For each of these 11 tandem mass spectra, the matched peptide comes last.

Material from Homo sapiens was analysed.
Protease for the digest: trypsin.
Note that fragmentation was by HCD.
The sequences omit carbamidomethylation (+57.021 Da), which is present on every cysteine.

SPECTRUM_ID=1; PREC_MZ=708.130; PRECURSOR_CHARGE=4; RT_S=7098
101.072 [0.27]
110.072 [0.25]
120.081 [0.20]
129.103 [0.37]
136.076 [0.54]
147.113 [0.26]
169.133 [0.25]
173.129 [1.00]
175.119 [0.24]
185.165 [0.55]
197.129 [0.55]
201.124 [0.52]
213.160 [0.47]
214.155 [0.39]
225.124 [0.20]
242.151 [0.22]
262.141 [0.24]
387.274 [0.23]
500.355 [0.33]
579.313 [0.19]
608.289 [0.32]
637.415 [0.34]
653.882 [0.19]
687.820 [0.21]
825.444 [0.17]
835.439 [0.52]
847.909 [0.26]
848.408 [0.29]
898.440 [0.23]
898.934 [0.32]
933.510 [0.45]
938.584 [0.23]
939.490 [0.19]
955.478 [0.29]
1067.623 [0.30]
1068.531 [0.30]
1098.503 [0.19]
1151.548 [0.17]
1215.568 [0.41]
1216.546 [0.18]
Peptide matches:
1. QLEDGRTLSDYNIQKESTLHLVLR with an M+1 precursor 90%
Peak labels: [(175.12, "y1"), (387.27, "y3"), (500.36, "y4"), (637.42, "y5"), (938.58, "y8"), (1067.62, "y9"), (242.15, "b2"), (653.88, "y11-17^2"), (225.12, "b2-17"), (1098.50, "b10-17"), (687.82, "b12-18^2"), (101.07, "a1"), (214.16, "a2"), (110.07, "Imm-H"), (136.08, "Imm-Y")]

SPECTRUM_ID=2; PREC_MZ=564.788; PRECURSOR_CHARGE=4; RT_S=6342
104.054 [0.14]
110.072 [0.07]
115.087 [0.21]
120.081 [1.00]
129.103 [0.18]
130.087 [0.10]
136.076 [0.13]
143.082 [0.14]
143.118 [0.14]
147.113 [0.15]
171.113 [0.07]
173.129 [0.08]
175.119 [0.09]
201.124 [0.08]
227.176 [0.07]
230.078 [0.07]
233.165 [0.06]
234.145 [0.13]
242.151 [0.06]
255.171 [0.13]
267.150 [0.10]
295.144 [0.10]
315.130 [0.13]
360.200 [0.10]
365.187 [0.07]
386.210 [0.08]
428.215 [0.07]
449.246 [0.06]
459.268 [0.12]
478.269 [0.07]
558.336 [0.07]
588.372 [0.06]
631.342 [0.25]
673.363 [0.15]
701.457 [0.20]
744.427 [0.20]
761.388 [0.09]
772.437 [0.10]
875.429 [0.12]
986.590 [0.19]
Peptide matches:
1. AVANETGAFFFLINGPEIMSK 90%
Peak labels: [(147.11, "y1"), (234.15, "y2"), (365.19, "y3"), (478.27, "y4"), (761.39, "y7"), (875.43, "y8"), (171.11, "b2"), (242.15, "b3"), (129.10, "y1-18"), (130.09, "y1-17"), (143.12, "a2"), (315.13, "int(ANE)"), (104.05, "Imm-M"), (120.08, "Imm-F")]

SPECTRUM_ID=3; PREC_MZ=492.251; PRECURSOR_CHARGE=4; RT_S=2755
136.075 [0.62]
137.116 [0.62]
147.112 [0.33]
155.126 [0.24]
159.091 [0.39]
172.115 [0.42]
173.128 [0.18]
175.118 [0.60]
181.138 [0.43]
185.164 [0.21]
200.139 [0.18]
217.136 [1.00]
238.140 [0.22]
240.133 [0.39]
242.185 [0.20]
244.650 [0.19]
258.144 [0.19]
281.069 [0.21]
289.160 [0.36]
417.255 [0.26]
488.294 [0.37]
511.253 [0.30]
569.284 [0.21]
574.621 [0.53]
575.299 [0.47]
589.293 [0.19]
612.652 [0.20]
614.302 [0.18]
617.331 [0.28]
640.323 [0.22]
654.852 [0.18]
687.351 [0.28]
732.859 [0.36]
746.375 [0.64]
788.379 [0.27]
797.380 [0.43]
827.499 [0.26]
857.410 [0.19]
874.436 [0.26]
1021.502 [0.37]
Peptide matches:
1. MLKEWEKFQEEAKNR 99%
Peak labels: [(175.12, "y1"), (289.16, "y2"), (417.26, "y3"), (488.29, "y4"), (244.65, "y4^2"), (617.33, "y5"), (746.38, "y6"), (874.44, "y7"), (1021.50, "y8"), (511.25, "y8^2"), (575.30, "y9^2"), (732.86, "y11^2"), (797.38, "y12^2"), (574.62, "y13^3"), (857.41, "y7-17"), (788.38, "y12-18^2"), (217.14, "a2"), (200.14, "int(AK)"), (240.13, "int(KE-18)"), (242.19, "int(LK)"), (258.14, "int(KE)"), (159.09, "Imm-W")]

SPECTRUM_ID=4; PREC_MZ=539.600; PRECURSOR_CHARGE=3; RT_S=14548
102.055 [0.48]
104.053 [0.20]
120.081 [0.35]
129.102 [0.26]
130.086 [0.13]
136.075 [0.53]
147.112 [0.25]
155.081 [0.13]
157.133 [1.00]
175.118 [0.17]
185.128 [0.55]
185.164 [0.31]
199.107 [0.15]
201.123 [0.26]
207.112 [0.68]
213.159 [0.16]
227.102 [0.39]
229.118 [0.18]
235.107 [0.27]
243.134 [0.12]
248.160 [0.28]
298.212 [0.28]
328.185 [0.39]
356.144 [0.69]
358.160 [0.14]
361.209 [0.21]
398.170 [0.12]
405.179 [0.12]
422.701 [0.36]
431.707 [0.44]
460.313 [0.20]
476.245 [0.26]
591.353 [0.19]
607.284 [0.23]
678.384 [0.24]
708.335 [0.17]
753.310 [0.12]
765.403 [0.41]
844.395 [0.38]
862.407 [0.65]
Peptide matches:
1. SFYPEEVSSMVLTK 90%
Peak labels: [(147.11, "y1"), (248.16, "y2"), (460.31, "y4"), (591.35, "y5"), (678.38, "y6"), (235.11, "b2"), (398.17, "b3"), (753.31, "b6"), (129.10, "y1-18"), (130.09, "y1-17"), (207.11, "a2"), (356.14, "int(PEE)"), (358.16, "int(EEV)"), (405.18, "int(VSSM)"), (102.06, "Imm-E"), (104.05, "Imm-M"), (120.08, "Imm-F"), (136.08, "Imm-Y")]

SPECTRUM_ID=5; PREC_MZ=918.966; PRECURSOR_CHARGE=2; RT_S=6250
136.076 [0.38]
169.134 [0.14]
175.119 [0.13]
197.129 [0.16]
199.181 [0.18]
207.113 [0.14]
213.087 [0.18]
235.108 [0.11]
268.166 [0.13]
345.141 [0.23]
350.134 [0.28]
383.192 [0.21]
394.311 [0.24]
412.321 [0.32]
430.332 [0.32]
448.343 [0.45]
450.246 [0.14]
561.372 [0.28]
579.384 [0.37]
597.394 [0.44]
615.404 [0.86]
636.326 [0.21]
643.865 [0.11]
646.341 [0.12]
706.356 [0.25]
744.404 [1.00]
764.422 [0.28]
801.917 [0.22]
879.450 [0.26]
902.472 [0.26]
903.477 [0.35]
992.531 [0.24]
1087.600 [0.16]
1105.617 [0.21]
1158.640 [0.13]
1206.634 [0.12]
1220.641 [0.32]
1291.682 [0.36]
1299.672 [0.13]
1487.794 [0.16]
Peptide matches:
1. YADPVADLLDKWGAFR 99%
Peak labels: [(175.12, "y1"), (450.25, "y4"), (636.33, "y5"), (764.42, "y6"), (879.45, "y7"), (992.53, "y8"), (1105.62, "y9"), (1220.64, "y10"), (1291.68, "y11"), (646.34, "y11^2"), (1487.79, "y13"), (744.40, "y13^2"), (801.92, "y14^2"), (235.11, "b2"), (350.13, "b3"), (1087.60, "y9-18"), (207.11, "a2"), (169.13, "int(PV-28)"), (197.13, "int(PV)"), (213.09, "int(DP)"), (268.17, "int(PVA)"), (383.19, "int(ADPV)"), (136.08, "Imm-Y")]

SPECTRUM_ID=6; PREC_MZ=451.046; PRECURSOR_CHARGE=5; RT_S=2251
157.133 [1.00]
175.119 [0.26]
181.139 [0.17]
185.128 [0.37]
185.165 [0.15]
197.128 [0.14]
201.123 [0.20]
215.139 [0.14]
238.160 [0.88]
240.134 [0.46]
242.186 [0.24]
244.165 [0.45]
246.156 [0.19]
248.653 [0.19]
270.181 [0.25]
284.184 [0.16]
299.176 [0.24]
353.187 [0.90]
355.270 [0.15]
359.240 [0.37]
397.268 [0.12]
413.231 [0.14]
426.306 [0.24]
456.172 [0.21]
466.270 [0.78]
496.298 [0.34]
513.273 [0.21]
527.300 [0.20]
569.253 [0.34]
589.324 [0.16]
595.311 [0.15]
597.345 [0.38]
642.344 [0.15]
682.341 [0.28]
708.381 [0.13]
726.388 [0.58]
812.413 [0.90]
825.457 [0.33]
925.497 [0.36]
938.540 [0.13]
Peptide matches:
1. ALEKEAASEKQQLVETHLAR 99%
Peak labels: [(175.12, "y1"), (246.16, "y2"), (359.24, "y3"), (496.30, "y4"), (248.65, "y4^2"), (597.35, "y5"), (299.18, "y5^2"), (726.39, "y6"), (825.46, "y7"), (413.23, "y7^2"), (938.54, "y8"), (185.13, "b2"), (642.34, "b6"), (353.19, "b10^3"), (708.38, "y6-18"), (589.32, "y10-17^2"), (157.13, "a2")]

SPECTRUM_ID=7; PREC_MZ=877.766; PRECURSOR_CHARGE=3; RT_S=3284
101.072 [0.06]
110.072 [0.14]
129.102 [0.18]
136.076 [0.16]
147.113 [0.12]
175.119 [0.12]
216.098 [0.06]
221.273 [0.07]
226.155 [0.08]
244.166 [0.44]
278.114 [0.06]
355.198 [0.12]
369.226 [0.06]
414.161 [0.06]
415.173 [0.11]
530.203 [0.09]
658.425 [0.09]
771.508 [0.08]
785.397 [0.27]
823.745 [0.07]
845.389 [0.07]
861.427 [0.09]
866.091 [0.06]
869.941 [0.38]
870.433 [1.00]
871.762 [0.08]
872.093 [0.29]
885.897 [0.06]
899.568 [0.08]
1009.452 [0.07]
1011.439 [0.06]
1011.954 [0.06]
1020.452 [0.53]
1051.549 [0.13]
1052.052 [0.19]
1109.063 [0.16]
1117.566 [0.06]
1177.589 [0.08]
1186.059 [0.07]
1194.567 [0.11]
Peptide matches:
1. YNHDGEAGRLEAFGQGESVLKEPK 90%
Peak labels: [(147.11, "y1"), (244.17, "y2"), (1051.55, "y20^2"), (1109.06, "y21^2"), (1177.59, "y22^2"), (785.40, "y22^3"), (278.11, "b2"), (415.17, "b3"), (530.20, "b4"), (1009.45, "b19^2"), (1194.57, "b22^2"), (129.10, "y1-18"), (226.16, "y2-18"), (355.20, "y3-18"), (1186.06, "b22-17^2"), (871.76, "p-18^3"), (872.09, "p-17^3"), (101.07, "Imm-Q"), (110.07, "Imm-H"), (136.08, "Imm-Y"), (1052.05, "y20^2 iso1")]

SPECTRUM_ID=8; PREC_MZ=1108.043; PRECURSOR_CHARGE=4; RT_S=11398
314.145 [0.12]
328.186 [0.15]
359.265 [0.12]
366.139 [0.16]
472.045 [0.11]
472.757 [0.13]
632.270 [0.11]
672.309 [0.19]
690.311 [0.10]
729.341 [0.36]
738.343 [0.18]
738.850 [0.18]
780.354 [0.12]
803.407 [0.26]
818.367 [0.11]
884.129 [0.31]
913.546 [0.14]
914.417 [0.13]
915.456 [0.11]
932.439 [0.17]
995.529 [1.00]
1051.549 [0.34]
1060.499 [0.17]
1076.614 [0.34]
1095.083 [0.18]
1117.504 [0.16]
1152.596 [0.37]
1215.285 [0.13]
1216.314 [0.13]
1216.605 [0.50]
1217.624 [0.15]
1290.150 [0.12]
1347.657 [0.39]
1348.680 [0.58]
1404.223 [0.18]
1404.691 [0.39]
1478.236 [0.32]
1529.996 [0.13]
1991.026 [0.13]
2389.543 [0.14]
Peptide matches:
1. VLTCTDLEQGPNFFLDFENAQPTESEKEIYNQVNVVLK 90%
Peak labels: [(359.27, "y3"), (913.55, "y8"), (1076.61, "y9"), (995.53, "y17^2"), (1095.08, "y19^2"), (1216.61, "y21^2"), (1290.15, "y22^2"), (1347.66, "y23^2"), (1404.22, "y24^2"), (690.31, "b6"), (803.41, "b7"), (932.44, "b8"), (1060.50, "b9"), (1117.50, "b10"), (672.31, "b6-18"), (914.42, "b8-18"), (314.15, "int(NAQ)")]

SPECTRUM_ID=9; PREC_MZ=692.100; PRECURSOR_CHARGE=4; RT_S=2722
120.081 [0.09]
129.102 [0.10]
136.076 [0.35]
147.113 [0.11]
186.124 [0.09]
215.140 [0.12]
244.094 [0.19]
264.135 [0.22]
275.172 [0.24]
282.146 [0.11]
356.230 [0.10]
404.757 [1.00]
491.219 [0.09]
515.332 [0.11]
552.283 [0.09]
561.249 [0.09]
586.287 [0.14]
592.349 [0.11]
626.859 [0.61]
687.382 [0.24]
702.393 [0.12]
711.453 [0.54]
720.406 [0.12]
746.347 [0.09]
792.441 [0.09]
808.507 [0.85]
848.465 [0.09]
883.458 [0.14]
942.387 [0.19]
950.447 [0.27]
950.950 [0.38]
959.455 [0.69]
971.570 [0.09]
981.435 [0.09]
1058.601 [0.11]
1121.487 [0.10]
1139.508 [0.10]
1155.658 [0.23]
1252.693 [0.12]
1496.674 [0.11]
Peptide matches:
1. LPGDGQTSAGDASLQDPPSYPPVQVIR 90%
Peak labels: [(515.33, "y4"), (711.45, "y6"), (356.23, "y6^2"), (808.51, "y7"), (404.76, "y7^2"), (971.57, "y8"), (1058.60, "y9"), (1155.66, "y10"), (626.86, "y11^2"), (848.47, "y15^2"), (981.44, "b11-18"), (1139.51, "b13-18"), (244.09, "int(QD)"), (264.14, "int(PPS-18)"), (282.15, "int(PPS)"), (136.08, "Imm-Y")]

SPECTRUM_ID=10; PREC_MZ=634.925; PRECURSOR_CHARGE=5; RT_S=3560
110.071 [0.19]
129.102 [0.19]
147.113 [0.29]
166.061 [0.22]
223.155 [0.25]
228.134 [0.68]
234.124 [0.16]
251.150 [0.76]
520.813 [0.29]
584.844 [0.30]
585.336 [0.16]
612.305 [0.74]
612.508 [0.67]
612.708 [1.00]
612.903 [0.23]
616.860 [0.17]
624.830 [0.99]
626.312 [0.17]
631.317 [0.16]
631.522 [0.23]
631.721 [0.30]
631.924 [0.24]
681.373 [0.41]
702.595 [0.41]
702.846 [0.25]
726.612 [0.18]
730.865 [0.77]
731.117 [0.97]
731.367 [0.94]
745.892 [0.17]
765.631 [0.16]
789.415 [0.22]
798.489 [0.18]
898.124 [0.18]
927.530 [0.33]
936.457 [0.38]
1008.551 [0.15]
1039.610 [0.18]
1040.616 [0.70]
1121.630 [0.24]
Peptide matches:
1. LHIDTENLREEKDSEITSTRDELLSAR 90%
Peak labels: [(624.83, "y11^2"), (681.37, "y12^2"), (745.89, "y13^2"), (789.42, "y14^2"), (898.12, "y23^3"), (936.46, "y24^3"), (612.31, "y26^5"), (251.15, "b2"), (731.37, "b12-17^2"), (223.16, "a2"), (631.32, "p-18^5"), (631.52, "p-17^5"), (110.07, "Imm-H"), (612.51, "y26^5 iso1"), (612.71, "y26^5 iso2"), (631.72, "p-17^5 iso1"), (631.92, "p-17^5 iso2")]

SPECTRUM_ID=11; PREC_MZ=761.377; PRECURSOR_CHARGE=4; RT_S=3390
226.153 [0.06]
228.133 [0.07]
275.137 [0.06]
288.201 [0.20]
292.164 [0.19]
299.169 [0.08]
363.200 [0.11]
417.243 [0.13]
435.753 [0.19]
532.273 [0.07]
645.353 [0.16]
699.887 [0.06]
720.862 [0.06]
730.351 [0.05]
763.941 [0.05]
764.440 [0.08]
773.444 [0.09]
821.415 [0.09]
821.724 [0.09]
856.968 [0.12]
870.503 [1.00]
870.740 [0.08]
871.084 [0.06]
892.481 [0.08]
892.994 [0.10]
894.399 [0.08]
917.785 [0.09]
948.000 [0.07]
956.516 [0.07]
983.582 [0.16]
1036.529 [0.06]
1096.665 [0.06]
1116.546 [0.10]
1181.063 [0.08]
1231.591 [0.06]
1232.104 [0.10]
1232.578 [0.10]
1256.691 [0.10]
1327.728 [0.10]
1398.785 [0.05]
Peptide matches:
1. YKAAFTECCQAADKAACLLPKLDELR 99%
Peak labels: [(288.20, "y2"), (417.24, "y3"), (532.27, "y4"), (645.35, "y5"), (773.44, "y6"), (870.50, "y7"), (435.75, "y7^2"), (983.58, "y8"), (1096.67, "y9"), (1256.69, "y10"), (1327.73, "y11"), (1398.79, "y12"), (699.89, "y12^2"), (763.94, "y13^2"), (856.97, "y15^2"), (892.48, "y16^2"), (956.52, "y17^2"), (1036.53, "y18^2"), (1116.55, "y19^2"), (1181.06, "y20^2"), (1231.59, "y21^2"), (917.79, "y24^3"), (292.16, "b2"), (363.20, "b3"), (948.00, "y17-17^2"), (275.14, "b2-17"), (226.15, "int(PK)"), (764.44, "y13^2 iso1")]